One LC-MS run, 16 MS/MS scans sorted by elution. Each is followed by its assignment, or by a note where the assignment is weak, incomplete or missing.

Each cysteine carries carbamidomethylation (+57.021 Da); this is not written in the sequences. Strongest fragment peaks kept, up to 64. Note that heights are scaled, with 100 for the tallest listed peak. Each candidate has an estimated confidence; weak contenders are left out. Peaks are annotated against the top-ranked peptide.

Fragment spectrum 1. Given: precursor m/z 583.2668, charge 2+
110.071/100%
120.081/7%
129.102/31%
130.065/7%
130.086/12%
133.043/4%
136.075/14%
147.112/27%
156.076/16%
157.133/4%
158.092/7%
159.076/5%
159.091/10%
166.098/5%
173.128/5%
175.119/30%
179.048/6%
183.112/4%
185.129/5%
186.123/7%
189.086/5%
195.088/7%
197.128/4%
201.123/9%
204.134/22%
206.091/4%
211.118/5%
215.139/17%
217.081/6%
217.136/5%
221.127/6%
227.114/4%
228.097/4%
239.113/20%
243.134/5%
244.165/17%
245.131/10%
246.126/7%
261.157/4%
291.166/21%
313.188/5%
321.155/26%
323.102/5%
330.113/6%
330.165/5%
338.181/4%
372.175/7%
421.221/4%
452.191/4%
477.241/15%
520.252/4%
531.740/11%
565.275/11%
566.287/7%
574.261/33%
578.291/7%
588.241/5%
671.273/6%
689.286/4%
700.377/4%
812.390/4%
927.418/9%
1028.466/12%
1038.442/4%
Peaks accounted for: [(147.112, "y1"), (204.134, "y2"), (291.166, "y3"), (477.241, "y4"), (578.291, "y5"), (812.390, "y7"), (927.418, "y8"), (1028.466, "y9"), (239.113, "b2"), (588.241, "b5"), (689.286, "b6"), (129.102, "y1-H2O"), (130.086, "y1-NH3"), (186.123, "y2-H2O"), (671.273, "b6-H2O"), (211.118, "a2"), (574.261, "precursor-H2O++"), (189.086, "int TD-CO"), (217.081, "int TD"), (110.071, "immonium H"), (136.075, "immonium Y"), (159.091, "immonium W")]
Call: HTDAYTWSGK (prob. 0.99)
Modifications: none; Formula: C52H72N14O17; Theoretical neutral mass: 1164.5200 Da; Stretches of unproven order: A4-Y5

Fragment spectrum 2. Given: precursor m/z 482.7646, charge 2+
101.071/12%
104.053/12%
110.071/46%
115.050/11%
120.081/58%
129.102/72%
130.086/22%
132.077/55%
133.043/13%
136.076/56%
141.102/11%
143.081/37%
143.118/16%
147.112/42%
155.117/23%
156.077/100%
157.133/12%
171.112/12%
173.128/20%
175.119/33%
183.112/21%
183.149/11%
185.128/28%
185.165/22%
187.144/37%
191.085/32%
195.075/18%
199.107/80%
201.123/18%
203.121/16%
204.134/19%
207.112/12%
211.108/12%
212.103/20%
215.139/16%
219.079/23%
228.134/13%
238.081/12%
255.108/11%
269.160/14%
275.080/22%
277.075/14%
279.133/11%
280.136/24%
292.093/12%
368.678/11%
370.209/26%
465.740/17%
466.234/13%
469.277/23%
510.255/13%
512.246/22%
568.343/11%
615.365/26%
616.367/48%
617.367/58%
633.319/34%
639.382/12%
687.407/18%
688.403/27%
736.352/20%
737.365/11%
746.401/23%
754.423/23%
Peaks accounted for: [(156.077, "y1"), (269.160, "y2"), (370.209, "y3"), (469.277, "y4"), (568.343, "y5"), (639.382, "y6"), (212.103, "b2"), (195.075, "b2-NH3"), (110.071, "immonium H")]
Call: NPNAVVTLH (prob. 0.99)
Modifications: none; Formula: C42H69N13O13; Theoretical neutral mass: 963.5138 Da; Stretches of unproven order: N1-P2

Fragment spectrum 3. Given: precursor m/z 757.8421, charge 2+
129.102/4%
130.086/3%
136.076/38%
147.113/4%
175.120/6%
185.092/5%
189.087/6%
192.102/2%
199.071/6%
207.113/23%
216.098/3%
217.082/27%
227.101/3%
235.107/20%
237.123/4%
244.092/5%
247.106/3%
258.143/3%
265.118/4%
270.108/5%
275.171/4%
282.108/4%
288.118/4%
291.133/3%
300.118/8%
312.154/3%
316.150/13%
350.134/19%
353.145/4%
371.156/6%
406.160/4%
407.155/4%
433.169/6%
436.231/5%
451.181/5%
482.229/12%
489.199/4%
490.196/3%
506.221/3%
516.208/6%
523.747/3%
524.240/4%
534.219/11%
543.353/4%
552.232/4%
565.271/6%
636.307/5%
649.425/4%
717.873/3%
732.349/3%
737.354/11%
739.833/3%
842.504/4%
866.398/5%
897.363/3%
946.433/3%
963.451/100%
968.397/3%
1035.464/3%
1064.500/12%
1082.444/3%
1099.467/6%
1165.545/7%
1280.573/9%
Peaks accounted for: [(175.120, "y1"), (436.231, "y3"), (565.271, "y4"), (636.307, "y5"), (737.354, "y6"), (866.398, "y7"), (963.451, "y8"), (482.229, "y8++"), (1064.500, "y9"), (1165.545, "y10"), (1280.573, "y11"), (235.107, "b2"), (350.134, "b3"), (451.181, "b4"), (552.232, "b5"), (946.433, "y8-NH3"), (523.747, "y9-H2O++"), (524.240, "y9-NH3++"), (433.169, "b4-H2O"), (534.219, "b5-H2O"), (207.113, "a2"), (189.087, "int DT-CO"), (199.071, "int DT-H2O"), (216.098, "int EN-CO"), (217.082, "int DT"), (227.101, "int PE"), (244.092, "int EN"), (270.108, "int ADT-H2O"), (288.118, "int ADT"), (136.076, "immonium Y")]
Call: YADTTPETAENFR (prob. 0.99)
Modifications: none; Formula: C65H95N17O25; Theoretical neutral mass: 1513.6685 Da; Stretches of unproven order: Y1-A2, N11-F12

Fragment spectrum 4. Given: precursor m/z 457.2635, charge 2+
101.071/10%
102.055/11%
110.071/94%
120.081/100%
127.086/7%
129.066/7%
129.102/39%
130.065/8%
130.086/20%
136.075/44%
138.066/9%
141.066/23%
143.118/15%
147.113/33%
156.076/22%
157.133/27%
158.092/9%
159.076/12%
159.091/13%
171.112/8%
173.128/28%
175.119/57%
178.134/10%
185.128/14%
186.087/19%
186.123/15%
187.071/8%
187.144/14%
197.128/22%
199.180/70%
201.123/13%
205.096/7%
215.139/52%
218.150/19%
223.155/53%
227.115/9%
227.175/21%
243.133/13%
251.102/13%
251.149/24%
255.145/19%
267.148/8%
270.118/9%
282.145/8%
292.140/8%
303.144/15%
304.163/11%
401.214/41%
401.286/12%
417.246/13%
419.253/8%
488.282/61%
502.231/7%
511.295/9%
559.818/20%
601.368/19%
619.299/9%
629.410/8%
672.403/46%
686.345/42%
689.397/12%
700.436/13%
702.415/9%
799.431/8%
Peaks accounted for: [(175.119, "y1"), (304.163, "y2"), (401.214, "y3"), (686.345, "y6"), (799.431, "y7"), (227.175, "b2"), (158.092, "y1-NH3"), (199.180, "a2"), (102.055, "immonium E")]
Call: LLGLDPER isolated at M+1 (prob. 0.98)
Modifications: none; Formula: C40H69N11O13; Theoretical neutral mass: 911.5076 Da; Stretches of unproven order: G3-D5

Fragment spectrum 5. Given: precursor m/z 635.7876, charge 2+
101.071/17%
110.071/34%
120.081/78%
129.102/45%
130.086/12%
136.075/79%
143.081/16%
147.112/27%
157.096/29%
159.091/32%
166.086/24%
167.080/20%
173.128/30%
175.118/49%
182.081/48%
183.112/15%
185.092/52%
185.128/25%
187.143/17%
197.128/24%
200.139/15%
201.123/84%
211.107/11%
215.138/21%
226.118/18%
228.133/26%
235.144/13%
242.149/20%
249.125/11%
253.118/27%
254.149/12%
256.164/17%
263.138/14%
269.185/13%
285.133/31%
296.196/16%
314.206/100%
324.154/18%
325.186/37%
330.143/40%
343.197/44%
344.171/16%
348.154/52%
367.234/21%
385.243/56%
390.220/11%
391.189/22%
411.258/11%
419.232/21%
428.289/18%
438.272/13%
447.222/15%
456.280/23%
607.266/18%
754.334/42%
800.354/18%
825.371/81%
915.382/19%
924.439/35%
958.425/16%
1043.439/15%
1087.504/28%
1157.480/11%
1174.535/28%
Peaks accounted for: [(166.086, "y1"), (800.354, "y6"), (915.382, "y7"), (1043.439, "y8"), (1157.480, "y9"), (228.133, "b2"), (958.425, "b8"), (211.107, "b2-NH3"), (200.139, "a2"), (101.071, "immonium Q"), (120.081, "immonium F")]
Call: INQDTDRDFF (prob. 0.90)
Modifications: none; Formula: C55H79N15O20; Theoretical neutral mass: 1269.5626 Da; Stretches of unproven order: T5-D8

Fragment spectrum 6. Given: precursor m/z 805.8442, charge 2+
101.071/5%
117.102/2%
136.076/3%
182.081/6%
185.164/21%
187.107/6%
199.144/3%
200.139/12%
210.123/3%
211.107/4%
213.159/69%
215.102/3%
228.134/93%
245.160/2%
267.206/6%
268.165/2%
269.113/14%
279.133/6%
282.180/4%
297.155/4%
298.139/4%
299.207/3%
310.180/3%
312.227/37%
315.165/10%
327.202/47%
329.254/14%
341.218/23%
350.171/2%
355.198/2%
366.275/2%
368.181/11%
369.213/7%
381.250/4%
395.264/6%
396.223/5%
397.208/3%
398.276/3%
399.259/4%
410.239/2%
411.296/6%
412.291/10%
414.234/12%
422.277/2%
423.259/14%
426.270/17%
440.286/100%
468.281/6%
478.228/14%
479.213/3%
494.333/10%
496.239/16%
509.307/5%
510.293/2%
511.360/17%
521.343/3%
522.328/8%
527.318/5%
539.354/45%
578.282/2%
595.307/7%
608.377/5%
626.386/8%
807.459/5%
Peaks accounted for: nothing assigned
Call: not identified

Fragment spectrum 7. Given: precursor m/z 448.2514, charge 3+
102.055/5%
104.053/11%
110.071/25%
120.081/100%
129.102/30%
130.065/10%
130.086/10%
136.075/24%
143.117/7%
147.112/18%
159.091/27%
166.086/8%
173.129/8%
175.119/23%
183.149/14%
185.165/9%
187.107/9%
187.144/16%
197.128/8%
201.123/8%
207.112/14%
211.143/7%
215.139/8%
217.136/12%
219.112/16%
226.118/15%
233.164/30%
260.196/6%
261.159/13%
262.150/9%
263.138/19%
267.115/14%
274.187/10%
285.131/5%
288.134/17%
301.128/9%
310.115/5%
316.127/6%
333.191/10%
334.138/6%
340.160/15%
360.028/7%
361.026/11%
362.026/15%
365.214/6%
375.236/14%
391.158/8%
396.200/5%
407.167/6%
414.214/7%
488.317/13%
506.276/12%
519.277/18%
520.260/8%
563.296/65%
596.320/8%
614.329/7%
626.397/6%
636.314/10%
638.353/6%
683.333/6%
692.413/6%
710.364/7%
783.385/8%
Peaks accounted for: [(147.112, "y1"), (260.196, "y2"), (519.277, "y5"), (365.214, "y7++"), (301.128, "b2"), (414.214, "b3"), (614.329, "b5"), (129.102, "y1-H2O"), (130.086, "y1-NH3"), (396.200, "b3-H2O"), (596.320, "b5-H2O"), (110.071, "immonium H"), (136.075, "immonium Y")]
Call: HYLLSPIN[+0.9840]GSLK (prob. 0.80)

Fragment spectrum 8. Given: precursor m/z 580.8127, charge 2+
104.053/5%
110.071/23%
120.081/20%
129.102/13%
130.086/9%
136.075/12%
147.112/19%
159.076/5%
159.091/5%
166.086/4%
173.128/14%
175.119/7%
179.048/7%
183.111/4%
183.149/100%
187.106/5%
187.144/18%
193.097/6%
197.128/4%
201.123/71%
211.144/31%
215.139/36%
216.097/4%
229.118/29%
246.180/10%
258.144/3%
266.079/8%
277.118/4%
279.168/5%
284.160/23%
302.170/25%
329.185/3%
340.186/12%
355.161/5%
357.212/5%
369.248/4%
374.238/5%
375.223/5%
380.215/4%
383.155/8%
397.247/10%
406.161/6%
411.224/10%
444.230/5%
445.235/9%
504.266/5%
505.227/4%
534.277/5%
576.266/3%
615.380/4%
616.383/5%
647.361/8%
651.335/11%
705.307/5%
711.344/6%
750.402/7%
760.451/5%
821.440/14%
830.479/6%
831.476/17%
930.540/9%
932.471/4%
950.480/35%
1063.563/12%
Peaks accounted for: [(147.112, "y1"), (246.180, "y2"), (375.223, "y3"), (504.266, "y4"), (651.335, "y5"), (750.402, "y6"), (821.440, "y7"), (950.480, "y8"), (1063.563, "y9"), (211.144, "b2"), (340.186, "b3"), (411.224, "b4"), (129.102, "y1-H2O"), (130.086, "y1-NH3"), (357.212, "y3-H2O"), (932.471, "y8-H2O"), (183.149, "a2"), (406.161, "int FEE"), (505.227, "int VFEE"), (120.081, "immonium F")]
Call: PIEAVFEEVK (prob. 0.99)
Modifications: none; Formula: C54H85N11O17; Theoretical neutral mass: 1159.6125 Da; Stretches of unproven order: none

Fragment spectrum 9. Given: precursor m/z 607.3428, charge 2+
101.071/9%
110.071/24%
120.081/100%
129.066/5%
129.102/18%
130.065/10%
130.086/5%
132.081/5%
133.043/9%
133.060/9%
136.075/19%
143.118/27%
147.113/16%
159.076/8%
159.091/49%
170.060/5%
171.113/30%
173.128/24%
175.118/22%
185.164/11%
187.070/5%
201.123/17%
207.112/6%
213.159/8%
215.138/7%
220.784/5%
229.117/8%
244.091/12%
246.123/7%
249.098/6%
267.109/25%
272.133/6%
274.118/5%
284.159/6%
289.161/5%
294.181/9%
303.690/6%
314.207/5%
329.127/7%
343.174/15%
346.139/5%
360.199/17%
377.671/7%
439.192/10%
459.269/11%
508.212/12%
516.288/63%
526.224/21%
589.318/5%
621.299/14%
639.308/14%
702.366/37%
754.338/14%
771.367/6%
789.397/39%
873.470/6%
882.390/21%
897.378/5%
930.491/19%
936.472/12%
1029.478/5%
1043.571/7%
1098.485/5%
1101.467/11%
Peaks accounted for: [(147.113, "y1"), (589.318, "y5"), (873.470, "y8"), (930.491, "y9"), (1043.571, "y10"), (171.113, "b2"), (129.102, "y1-H2O"), (130.086, "y1-NH3"), (936.472, "b10-H2O"), (143.118, "a2")]
Call: AVIGNGIDDVLK (prob. 0.90)
Modifications: none; Formula: C53H92N14O18; Theoretical neutral mass: 1212.6714 Da; Stretches of unproven order: A1-V2, N5-I7, D8-L11

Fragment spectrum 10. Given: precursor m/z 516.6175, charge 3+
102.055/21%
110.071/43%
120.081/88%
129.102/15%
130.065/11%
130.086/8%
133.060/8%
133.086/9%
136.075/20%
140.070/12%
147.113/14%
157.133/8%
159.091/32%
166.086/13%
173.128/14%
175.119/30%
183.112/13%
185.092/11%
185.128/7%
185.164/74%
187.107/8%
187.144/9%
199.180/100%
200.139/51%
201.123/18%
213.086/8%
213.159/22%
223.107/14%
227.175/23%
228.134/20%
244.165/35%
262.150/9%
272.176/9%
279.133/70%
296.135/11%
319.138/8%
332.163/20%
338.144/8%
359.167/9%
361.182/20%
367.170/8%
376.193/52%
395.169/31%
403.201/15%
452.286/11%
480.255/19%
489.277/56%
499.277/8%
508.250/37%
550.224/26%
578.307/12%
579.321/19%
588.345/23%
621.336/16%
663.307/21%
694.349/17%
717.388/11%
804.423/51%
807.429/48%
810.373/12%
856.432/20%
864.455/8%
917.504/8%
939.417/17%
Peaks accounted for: [(279.133, "y2"), (856.432, "y7"), (213.159, "b2"), (185.164, "a2"), (296.135, "int ASH"), (367.170, "int ASHA"), (578.307, "int PPVFH"), (110.071, "immonium H"), (120.081, "immonium F"), (136.075, "immonium Y")]
Call: LVLASHAPPVFHPY (prob. 0.30)

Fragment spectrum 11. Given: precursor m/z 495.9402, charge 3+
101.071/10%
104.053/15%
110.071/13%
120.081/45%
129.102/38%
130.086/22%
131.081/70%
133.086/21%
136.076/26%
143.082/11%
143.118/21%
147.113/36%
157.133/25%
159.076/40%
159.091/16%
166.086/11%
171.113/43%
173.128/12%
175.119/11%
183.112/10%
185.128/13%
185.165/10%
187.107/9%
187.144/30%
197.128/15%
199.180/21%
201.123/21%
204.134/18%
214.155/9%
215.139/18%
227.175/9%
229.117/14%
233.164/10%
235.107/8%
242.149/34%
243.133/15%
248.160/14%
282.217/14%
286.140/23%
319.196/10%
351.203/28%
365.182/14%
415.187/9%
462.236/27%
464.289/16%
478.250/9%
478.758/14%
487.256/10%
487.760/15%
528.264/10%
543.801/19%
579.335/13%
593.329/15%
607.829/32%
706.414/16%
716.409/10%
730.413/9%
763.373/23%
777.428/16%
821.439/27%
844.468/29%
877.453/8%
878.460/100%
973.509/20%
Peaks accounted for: [(147.113, "y1"), (248.160, "y2"), (319.196, "y3"), (716.409, "y6"), (844.468, "y8"), (973.509, "y9"), (487.256, "y9++"), (543.801, "y10++"), (607.829, "y12++"), (159.076, "b2"), (129.102, "y1-H2O"), (130.086, "y1-NH3"), (478.250, "y9-H2O++"), (131.081, "a2"), (242.149, "int AIG"), (110.071, "immonium H"), (120.081, "immonium F")]
Call: SAIGALEGAHFLATK (prob. 0.99)
Modifications: none; Formula: C67H108N18O20; Theoretical neutral mass: 1484.7987 Da; Stretches of unproven order: S1-A2, G4-A5, G8-A9, H10-L12

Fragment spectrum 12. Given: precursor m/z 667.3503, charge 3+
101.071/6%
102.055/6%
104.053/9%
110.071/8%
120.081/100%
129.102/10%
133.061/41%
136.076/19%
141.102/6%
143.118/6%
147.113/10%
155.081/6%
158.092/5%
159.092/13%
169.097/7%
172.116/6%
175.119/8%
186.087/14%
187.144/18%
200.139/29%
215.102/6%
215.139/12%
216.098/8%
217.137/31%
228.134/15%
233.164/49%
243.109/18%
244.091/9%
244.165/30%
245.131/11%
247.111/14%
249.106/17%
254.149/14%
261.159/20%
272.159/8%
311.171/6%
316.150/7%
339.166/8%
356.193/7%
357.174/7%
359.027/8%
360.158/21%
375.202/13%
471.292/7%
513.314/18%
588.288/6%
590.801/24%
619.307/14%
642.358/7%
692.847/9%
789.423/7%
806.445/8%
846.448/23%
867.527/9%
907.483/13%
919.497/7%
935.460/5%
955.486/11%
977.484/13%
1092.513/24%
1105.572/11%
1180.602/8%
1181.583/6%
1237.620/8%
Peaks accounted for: [(147.113, "y1"), (244.165, "y2"), (955.486, "y9"), (1180.602, "y12"), (590.801, "y12++"), (1237.620, "y13"), (619.307, "y13++"), (692.847, "y14++"), (261.159, "b2"), (375.202, "b3"), (129.102, "y1-H2O"), (233.164, "a2"), (186.087, "int GAG"), (243.109, "int NAG"), (244.091, "int AGD"), (356.193, "int LNAG"), (110.071, "immonium H"), (120.081, "immonium F")]
Call: FLNAGIFGPGAGDTSHTLPK (prob. 0.90)
Modifications: none; Formula: C91H138N24O27; Theoretical neutral mass: 1999.0163 Da; Stretches of unproven order: F1-L2, A4-I6, P9-A11, G12-L18

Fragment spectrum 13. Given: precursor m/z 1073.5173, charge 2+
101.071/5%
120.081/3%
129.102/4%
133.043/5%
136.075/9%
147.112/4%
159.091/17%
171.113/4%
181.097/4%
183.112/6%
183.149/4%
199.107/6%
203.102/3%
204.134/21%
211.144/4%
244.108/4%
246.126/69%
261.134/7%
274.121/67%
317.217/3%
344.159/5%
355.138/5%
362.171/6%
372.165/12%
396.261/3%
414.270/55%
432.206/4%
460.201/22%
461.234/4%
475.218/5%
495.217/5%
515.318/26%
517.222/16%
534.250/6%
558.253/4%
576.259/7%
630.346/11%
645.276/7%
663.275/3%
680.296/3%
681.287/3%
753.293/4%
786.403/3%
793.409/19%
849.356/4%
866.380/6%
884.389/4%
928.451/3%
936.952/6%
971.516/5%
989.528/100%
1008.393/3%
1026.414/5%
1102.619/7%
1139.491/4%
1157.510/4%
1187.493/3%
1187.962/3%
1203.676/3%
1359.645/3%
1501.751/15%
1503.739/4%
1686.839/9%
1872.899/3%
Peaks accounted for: [(147.112, "y1"), (204.134, "y2"), (317.217, "y3"), (414.270, "y4"), (515.318, "y5"), (630.346, "y6"), (793.409, "y7"), (989.528, "y9"), (1102.619, "y10"), (1501.751, "y15"), (1686.839, "y17"), (1872.899, "y18"), (936.952, "y18++"), (274.121, "b2"), (460.201, "b3"), (517.222, "b4"), (645.276, "b5"), (1157.510, "b11"), (129.102, "y1-H2O"), (396.261, "y4-H2O"), (971.516, "y9-H2O"), (928.451, "y18-NH3++"), (1026.414, "b10-H2O"), (1139.491, "b11-H2O"), (133.043, "a1"), (246.126, "a2"), (432.206, "a3"), (171.113, "int IG"), (181.097, "int TP-H2O"), (183.149, "int IP-CO"), (199.107, "int TP"), (211.144, "int IP"), (244.108, "int WG"), (372.165, "int WGQ"), (475.218, "int PVYD"), (101.071, "immonium Q"), (136.075, "immonium Y"), (159.091, "immonium W")]
Call: CIWGQGD[-18.0106]GSTIPVYDTPIGK (prob. 0.60); or CIWGQGDGS[-18.0106]TIPVYDTPIGK (prob. 0.20); or CIWGQGDGST[-18.0106]IPVYDTPIGK (prob. 0.05)
The site of the modification is ambiguous.

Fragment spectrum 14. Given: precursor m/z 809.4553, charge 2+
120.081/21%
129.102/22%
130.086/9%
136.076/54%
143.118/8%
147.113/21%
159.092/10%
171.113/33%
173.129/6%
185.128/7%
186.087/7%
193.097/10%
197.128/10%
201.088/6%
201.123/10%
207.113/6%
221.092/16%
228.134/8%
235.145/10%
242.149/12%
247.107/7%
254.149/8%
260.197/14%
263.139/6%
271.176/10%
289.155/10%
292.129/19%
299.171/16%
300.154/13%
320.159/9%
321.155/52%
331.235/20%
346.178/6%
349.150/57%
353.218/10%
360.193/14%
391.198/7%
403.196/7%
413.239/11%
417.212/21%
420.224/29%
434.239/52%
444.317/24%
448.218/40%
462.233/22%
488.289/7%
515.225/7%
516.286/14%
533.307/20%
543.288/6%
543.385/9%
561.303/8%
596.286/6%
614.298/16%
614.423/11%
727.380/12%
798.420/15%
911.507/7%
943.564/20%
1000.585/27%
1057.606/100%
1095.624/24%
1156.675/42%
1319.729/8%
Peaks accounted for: [(147.113, "y1"), (260.197, "y2"), (331.235, "y3"), (444.317, "y4"), (543.385, "y5"), (614.423, "y6"), (943.564, "y9"), (1000.585, "y10"), (1057.606, "y11"), (1156.675, "y12"), (1319.729, "y13"), (171.113, "b2"), (242.149, "b3"), (299.171, "b4"), (462.233, "b5"), (561.303, "b6"), (129.102, "y1-H2O"), (130.086, "y1-NH3"), (543.288, "b6-H2O"), (143.118, "a2"), (271.176, "a4"), (434.239, "a5"), (533.307, "a6"), (185.128, "int IA"), (186.087, "int GAG"), (193.097, "int GY-CO"), (221.092, "int GY"), (235.145, "int YV-CO"), (263.139, "int YV"), (292.129, "int AGY"), (320.159, "int GYV"), (349.150, "int GAGY"), (391.198, "int AGYV"), (136.076, "immonium Y")]
Call: IGAGYVGGPTMAVIALK (prob. 0.99)
Modifications: none; Formula: C74H124N18O20S; Theoretical neutral mass: 1616.8960 Da; Stretches of unproven order: I1-G2, P9-M11

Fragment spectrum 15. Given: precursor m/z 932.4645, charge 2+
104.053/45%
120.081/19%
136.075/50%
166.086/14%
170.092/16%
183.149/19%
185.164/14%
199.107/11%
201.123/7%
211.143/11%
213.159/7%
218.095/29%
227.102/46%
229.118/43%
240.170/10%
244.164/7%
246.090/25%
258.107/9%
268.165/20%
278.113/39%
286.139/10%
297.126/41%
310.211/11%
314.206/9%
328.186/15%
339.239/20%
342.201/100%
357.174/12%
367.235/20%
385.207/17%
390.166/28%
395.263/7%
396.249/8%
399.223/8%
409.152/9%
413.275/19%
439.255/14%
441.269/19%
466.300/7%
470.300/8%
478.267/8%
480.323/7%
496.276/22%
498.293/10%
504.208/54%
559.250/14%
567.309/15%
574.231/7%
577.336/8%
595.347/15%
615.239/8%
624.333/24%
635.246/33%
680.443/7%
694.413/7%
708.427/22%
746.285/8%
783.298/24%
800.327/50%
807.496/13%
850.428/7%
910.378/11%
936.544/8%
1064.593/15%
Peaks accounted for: [(166.086, "y1"), (297.126, "y2"), (574.231, "y4"), (800.327, "y6"), (229.118, "b2"), (342.201, "b3"), (441.269, "b4"), (498.293, "b5"), (595.347, "b6"), (708.427, "b7"), (807.496, "b8"), (936.544, "b9"), (1064.593, "b10"), (783.298, "y6-NH3"), (910.378, "y7-H2O"), (577.336, "b6-H2O"), (201.123, "a2"), (314.206, "a3"), (413.275, "a4"), (183.149, "int PI-CO"), (185.164, "int LV-CO"), (199.107, "int PE-CO"), (211.143, "int PI"), (213.159, "int LV"), (218.095, "int NM-CO"), (227.102, "int PE"), (246.090, "int NM"), (258.107, "int EQ"), (268.165, "int GPI"), (278.113, "int YN"), (310.211, "int PIV"), (328.186, "int DLV"), (357.174, "int VEQ"), (367.235, "int LVGP"), (385.207, "int DLVG"), (390.166, "int PEY"), (409.152, "int YNM"), (439.255, "int PIVE"), (504.208, "int PEYN"), (567.309, "int PIVEQ"), (635.246, "int PEYNM"), (104.053, "immonium M"), (120.081, "immonium F"), (136.075, "immonium Y")]
Call: LDLVGPIVEQPEYNMF (prob. 0.99)
Modifications: none; Formula: C86H130N18O26S; Theoretical neutral mass: 1862.9124 Da; Stretches of unproven order: L1-D2, P11-E12, Y13-N14

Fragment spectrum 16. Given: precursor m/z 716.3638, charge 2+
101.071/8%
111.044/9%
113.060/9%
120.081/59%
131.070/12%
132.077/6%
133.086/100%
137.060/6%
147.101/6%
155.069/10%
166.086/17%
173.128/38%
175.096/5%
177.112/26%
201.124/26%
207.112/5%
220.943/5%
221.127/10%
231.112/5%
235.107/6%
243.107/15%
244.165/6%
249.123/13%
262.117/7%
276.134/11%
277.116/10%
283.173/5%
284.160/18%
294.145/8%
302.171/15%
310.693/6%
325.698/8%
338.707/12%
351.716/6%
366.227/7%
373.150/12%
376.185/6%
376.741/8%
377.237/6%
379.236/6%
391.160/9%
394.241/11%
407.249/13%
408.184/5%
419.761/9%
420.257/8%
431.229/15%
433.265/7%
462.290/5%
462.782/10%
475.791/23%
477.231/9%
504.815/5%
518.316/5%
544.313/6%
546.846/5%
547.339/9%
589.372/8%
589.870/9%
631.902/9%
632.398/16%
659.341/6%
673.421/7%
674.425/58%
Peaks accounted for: [(166.086, "y1"), (294.145, "y2"), (408.184, "y3"), (201.124, "b2"), (302.171, "b3"), (276.134, "y2-H2O"), (277.116, "y2-NH3"), (391.160, "y3-NH3"), (284.160, "b3-H2O"), (431.229, "b4-H2O"), (544.313, "b5-H2O"), (659.341, "b6-H2O"), (173.128, "a2"), (376.185, "int FLD"), (477.231, "int TFLD"), (101.071, "immonium Q"), (120.081, "immonium F")]
Call: SLTFLDLSFNQF (prob. 0.80)

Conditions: Organism(s): Arabidopsis thaliana. Peptides were produced with trypsin as the protease. Measured on LTQ (HCD).